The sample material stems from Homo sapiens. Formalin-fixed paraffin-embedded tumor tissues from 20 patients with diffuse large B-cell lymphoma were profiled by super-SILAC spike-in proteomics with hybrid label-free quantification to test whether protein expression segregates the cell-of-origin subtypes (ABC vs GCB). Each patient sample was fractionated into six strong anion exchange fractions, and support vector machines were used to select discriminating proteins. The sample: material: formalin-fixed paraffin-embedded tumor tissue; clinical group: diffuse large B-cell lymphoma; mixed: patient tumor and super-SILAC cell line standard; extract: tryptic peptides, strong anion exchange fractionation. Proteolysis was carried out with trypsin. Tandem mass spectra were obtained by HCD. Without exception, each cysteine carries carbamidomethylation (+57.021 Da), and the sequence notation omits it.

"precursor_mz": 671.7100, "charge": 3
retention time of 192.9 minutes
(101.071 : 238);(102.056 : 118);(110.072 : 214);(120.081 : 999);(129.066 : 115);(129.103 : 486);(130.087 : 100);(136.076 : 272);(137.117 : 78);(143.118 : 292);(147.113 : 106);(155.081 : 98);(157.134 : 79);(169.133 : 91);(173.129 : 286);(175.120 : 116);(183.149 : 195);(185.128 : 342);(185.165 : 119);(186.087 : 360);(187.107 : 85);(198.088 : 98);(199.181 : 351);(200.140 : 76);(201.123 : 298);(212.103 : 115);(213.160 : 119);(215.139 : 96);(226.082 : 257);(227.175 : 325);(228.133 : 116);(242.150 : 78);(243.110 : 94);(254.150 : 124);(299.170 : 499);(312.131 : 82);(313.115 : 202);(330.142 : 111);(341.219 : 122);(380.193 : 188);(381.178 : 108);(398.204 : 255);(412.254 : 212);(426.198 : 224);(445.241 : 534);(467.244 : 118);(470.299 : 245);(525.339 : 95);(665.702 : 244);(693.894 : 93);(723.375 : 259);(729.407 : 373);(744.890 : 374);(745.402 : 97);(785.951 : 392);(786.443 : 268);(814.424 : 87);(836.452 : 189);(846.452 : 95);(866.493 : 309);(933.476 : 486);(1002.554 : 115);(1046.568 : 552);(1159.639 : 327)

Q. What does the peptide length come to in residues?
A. It has 18 residues.

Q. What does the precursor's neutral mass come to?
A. 2012.108 Da, calculated as (m/z − 1.00728) × 3.

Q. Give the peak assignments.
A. y1 +K 147.113 | y4 +PNS 445.241 | y7 +CLK 846.452 | y8 +S 933.476 | y8^2 467.244 | y9 +L 1046.568 | y10 +I 1159.639 | y12^2 +NI 693.894 | y13^2 +A 729.407 | y14^2 +L 785.951 | b2 +QN 243.110 | b3 +S 330.142 | y1-H2O 129.103 | y1-NH3 130.087 | b2-NH3 226.082 | b3-H2O 312.131 | b3-NH3 313.115 | b4-NH3 426.198 | b7-H2O 723.375 | b8-H2O 836.452 | a1 101.071 | precursor-H2O^3 665.702 | int. LAN 299.170 | int. NII 341.219 | int. ILAN 412.254

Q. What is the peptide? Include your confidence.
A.
  QNSILANIILSCLKPNSK (confidence 99%)

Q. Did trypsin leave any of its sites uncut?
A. There are none.

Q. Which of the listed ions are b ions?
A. b2 and b3.

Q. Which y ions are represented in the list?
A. y1, y4, y7, y8, y9, y10, y12, y13 and y14.